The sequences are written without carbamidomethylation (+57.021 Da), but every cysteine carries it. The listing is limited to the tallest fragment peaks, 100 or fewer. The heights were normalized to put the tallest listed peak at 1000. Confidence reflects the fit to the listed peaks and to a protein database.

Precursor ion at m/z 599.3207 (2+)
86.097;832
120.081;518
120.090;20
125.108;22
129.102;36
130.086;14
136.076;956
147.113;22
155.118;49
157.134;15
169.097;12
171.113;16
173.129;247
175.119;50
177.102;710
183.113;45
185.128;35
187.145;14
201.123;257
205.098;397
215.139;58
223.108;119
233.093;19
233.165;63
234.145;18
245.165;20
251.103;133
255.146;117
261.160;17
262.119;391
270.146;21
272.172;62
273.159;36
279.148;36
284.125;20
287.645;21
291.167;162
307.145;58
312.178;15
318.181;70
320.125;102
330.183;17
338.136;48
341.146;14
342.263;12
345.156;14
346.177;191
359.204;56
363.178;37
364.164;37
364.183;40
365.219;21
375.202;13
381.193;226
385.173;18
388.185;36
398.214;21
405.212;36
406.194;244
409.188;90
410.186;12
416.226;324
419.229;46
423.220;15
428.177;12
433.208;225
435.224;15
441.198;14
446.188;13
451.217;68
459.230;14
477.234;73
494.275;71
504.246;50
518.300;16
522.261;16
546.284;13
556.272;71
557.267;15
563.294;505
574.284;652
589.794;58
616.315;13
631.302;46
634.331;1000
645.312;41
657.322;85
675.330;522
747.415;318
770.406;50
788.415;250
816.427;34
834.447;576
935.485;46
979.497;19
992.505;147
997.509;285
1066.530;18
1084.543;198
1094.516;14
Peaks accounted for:
175.119: y1
272.172: y2
359.204: y3
416.226: y4
563.294: y5
634.331: y6
747.415: y7
834.447: y8
997.509: y9
1084.543: y10
201.123: b2
364.183: b3
451.217: b4
255.146: y2-NH3
398.214: y4-H2O
616.315: y6-H2O
979.497: y9-H2O
1066.530: y10-H2O
183.113: b2-H2O
346.177: b3-H2O
433.208: b4-H2O
173.129: a2
423.220: a4
157.134: internal IA-CO
185.128: internal IA
223.108: internal SY-CO
233.093: internal SY-H2O
251.103: internal SY
320.125: internal SYS-H2O
338.136: internal SYS
419.229: internal SIAF
435.224: internal YSIA
86.097: imm L/I
120.081: imm F
136.076: imm Y
Top candidate: LSYSIAFGSPR
ID confidence: very likely, 90%
Modifications: none | Chemical formula: C55H84N14O16 | Precursor mass error: +6.6 ppm | Bonds covered: 10 of 10 | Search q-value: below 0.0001 | Protein match: Universal stress protein (GPY51_08175, A0A6L9JL18) | Organism: Photorhabdus laumondii | Measured neutral mass: 1196.627 Da | Residues whose order the peaks leave open: none
Probable second peptide in the scan: GFGFITPADGSK (2+), giving y1 147.113, b2 205.098, y2 234.145, b3 262.119, y3 291.167, y4 406.194, b4 409.188, y5 477.234, y6 574.284, y7 675.330, y8 788.415, y9 935.485, y10 992.505

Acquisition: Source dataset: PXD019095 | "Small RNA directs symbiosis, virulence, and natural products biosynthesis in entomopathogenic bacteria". The sample under study is from Photorhabdus laumondii. Proteins were digested with trypsin. The spectra were recorded on Q Exactive.